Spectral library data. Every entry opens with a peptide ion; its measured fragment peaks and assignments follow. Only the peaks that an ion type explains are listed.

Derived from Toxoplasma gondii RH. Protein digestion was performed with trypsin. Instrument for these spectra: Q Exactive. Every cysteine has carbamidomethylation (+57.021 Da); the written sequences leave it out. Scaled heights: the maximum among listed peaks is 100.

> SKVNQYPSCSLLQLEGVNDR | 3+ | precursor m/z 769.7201
173.129	3	internal SL-CO
175.119	44	y1
185.093	3	internal PS
201.124	4	internal SL
216.136	8	b2
242.151	17	internal LQ
243.109	7	internal NQ
315.205	4	b3
327.114	5	internal PSC-H2O
345.124	9	internal PSC
387.162	5	y3-NH3
404.191	20	y3
456.734	8	y8-H2O²⁺
503.255	11	y4
540.282	4	b5-NH3
543.255	4	y5-NH3
545.238	9	internal PSCSL
557.306	8	b5
560.280	100	y5
658.327	12	internal PSCSLL
671.319	14	y6-H2O
689.324	99	y6
703.342	8	b6-NH3
720.369	29	b6
802.408	82	y7
912.465	15	y8-H2O
913.441	32	y8-NH3
930.466	67	y8
1043.547	44	y9
1133.497	10	b10-H2O
1151.512	12	b10
1156.628	4	y10
1247.572	4	b11-NH3
1264.603	17	b11
Probability: 99%